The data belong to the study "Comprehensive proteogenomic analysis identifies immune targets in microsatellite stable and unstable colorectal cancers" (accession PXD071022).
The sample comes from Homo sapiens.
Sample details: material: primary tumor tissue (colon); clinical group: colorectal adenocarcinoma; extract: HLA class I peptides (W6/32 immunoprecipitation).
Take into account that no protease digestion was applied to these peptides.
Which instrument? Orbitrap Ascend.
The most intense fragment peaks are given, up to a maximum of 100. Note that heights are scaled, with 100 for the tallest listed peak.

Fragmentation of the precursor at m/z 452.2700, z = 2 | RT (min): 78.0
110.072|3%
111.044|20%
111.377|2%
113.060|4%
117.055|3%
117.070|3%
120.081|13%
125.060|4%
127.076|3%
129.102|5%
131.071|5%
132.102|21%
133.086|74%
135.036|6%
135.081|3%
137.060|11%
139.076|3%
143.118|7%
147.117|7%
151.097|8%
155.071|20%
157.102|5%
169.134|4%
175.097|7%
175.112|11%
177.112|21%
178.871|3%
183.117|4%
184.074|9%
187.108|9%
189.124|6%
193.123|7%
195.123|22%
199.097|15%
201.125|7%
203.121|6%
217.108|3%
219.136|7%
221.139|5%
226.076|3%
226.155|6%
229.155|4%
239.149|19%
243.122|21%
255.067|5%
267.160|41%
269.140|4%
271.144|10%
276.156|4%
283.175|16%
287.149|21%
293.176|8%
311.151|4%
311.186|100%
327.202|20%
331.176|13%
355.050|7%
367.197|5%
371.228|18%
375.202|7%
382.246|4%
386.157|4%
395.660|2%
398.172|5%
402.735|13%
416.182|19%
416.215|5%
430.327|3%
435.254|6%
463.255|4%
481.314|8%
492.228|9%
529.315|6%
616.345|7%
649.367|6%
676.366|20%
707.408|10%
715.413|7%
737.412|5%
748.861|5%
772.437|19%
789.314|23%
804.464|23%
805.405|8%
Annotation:
132.102 → y1
189.124 → y2
276.156 → y3
707.408 → y7
804.464 → y8
402.735 → y8^2+
382.246 → b4
481.314 → b5
715.413 → b7
772.437 → b8
169.134 → a2
120.081 → Imm-F
Match: VPKGVFSGL - good, 90%
Error: +3.2 ppm
Intensity explained: 14%
Backbone bonds with an ion: 7 of 8
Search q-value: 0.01
Protein match: Biglycan (BGN, P21810)
Residues: 174-182